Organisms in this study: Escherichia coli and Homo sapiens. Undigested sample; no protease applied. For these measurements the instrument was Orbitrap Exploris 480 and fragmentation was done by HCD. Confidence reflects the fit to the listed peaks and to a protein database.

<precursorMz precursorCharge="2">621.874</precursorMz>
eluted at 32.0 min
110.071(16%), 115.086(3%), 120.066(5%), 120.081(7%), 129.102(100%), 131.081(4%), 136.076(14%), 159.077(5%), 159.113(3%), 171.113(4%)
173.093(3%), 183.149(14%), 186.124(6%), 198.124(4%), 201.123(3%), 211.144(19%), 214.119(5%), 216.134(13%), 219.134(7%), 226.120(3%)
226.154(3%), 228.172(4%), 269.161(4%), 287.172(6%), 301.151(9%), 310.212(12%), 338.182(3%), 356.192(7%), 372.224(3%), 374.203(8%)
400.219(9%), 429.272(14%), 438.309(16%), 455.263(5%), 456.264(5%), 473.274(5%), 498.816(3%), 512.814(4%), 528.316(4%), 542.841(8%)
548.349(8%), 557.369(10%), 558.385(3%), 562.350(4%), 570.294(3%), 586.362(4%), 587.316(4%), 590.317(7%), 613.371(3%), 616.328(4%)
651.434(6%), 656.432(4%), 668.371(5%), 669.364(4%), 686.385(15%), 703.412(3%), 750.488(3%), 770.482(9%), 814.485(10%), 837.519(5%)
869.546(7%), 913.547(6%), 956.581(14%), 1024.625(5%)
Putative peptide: ASKSVNVKPLVT
Posterior probability: 99%
PTMs: none | Calculated mass: 1241.7343 Da | Observed mass: 1241.733 Da | Residues the ladder does not order: none
Fragment ions:
120.066,y1
131.081,a2
159.077,b2
201.123,y2-H2O
219.134,y2
269.161,b3-H2O
287.172,b3
301.151,internal SVN
310.212,internal PLV
356.192,b4-H2O
374.203,b4
400.219,internal SVNV
429.272,y4
438.309,internal VKPL
455.263,b5-H2O
456.264,b9^2+
473.274,b5
512.814,b10^2+
542.841,y10^2+
557.369,y5
562.350,b11^2+
570.294,b6-NH3
586.362,y11^2+
587.316,b6
613.371,precursor-NH3^2+
656.432,y6
668.371,b7-H2O
669.364,b7-NH3
686.385,b7
770.482,y7
814.485,b8
869.546,y8
956.581,y9
1024.625,b10